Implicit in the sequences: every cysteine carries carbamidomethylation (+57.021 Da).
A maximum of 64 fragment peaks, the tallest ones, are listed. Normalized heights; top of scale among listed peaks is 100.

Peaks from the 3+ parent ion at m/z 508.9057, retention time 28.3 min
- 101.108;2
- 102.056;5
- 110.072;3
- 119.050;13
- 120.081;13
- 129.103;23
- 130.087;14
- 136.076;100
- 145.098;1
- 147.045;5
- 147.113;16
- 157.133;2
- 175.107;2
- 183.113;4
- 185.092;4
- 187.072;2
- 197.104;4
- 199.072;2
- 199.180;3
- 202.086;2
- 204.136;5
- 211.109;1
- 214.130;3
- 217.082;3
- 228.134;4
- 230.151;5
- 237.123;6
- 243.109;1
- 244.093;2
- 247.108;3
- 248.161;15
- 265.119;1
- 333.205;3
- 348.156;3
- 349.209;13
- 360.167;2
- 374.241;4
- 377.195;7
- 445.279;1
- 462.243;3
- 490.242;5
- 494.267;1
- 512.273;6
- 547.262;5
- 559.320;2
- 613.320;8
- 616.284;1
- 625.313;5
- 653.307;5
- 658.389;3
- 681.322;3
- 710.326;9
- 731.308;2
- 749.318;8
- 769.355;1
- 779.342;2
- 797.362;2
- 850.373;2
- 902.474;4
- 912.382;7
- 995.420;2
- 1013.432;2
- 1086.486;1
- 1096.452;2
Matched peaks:
imm. K: 101.108
imm. E: 102.056
imm. F: 120.081
y1-H2O: 129.103
y1-NH3: 130.087
imm. Y: 136.076
y1: 147.113
y3 2+: 175.107
int EG: 187.072
int DT-H2O: 199.072
int GR: 214.130
int DT: 217.082
y2-H2O: 230.151
int TY-CO: 237.123
int TY-H2O: 247.108
y2: 248.161
int TY: 265.119
y3: 349.209
b3-NH3: 360.167
b3: 377.195
int GRFE: 490.242
y4-H2O: 494.267
y4: 512.273
y5: 613.320
a5: 625.313
b5: 653.307
y12 2+: 681.322
b6: 710.326
b7-H2O: 779.342
b7: 797.362
b8: 912.382
b9-H2O: 995.420
b9: 1013.432
Best hit: YGRFEGSDTYTTK - 0.99
Modified residues: none
Formula: C67H97N17O24
Theoretical neutral mass: 1523.6892 Da
Share of listed intensity explained: 74%
Backbone bonds with an ion: 10 of 12
Protein match: dTDP-4-amino-4,6-dideoxygalactose transaminase (rffA, A0AAE6ITN6)

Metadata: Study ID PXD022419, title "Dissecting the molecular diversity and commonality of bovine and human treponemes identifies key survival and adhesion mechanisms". The sample: material: cell pellet. Peptides were produced with trypsin as the protease. What were the spectra measured on? Q Exactive.